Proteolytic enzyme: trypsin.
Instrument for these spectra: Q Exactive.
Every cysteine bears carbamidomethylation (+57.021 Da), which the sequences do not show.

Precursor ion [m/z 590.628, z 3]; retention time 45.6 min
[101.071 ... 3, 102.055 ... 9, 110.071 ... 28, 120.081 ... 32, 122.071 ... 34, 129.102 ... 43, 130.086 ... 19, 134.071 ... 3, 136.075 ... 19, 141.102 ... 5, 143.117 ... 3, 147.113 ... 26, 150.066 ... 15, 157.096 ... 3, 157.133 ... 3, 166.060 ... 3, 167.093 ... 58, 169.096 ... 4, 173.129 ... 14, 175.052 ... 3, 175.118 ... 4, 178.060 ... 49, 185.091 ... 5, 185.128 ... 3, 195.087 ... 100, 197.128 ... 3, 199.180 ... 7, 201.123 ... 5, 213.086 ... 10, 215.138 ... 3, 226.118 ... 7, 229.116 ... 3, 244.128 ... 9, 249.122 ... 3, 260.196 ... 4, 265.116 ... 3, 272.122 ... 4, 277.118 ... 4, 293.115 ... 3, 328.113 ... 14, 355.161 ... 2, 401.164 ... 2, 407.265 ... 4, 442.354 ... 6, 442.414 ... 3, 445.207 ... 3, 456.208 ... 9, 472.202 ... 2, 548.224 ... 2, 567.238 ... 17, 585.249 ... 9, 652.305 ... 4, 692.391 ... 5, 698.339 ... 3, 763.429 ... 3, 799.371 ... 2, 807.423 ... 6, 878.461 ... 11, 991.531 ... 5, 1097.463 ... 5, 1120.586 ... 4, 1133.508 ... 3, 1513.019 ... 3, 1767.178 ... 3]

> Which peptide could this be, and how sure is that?
1. GHPDDKELADGVEFIK: confident, 99%

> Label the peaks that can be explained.
y(1) at 147.11 | y(2) at 260.20 | y(3) at 407.27 | y(6) at 692.39 | y(7) at 807.42 | y(8) at 878.46 | y(10) at 1120.59 | b(2) at 195.09 | y(1)-H2O at 129.10 | y(1)-NH3 at 130.09 | a(2) at 167.09 | int(GV) at 157.10 | int(LA-CO) at 157.13 | int(PD-CO) at 185.09 | int(LA) at 185.13 | int(VE-CO) at 201.12 | int(PD) at 213.09 | int(VE) at 229.12 | int(DK) at 244.13 | int(EF-CO) at 249.12 | int(DGV) at 272.12 | int(EF) at 277.12 | int(PDD) at 328.11 | int(DGVE) at 401.16 | int(PDDK) at 456.21 | int(PDDKE) at 585.25 | int(PDDKEL) at 698.34 | E immonium at 102.06 | H immonium at 110.07 | F immonium at 120.08

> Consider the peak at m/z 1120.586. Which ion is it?
The peak at m/z 1120.586 is y(10): the last 10 residues (ELADGVEFIK), charge 1+.

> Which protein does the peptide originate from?
Flavodoxin domain-containing protein (HMPREF9195_00870, A0AA87NSW8, Treponema medium), residues 130 to 145.

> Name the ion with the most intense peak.
The m/z 195.087 peak is b(2), meaning the first 2 residues (GH), charge 1+.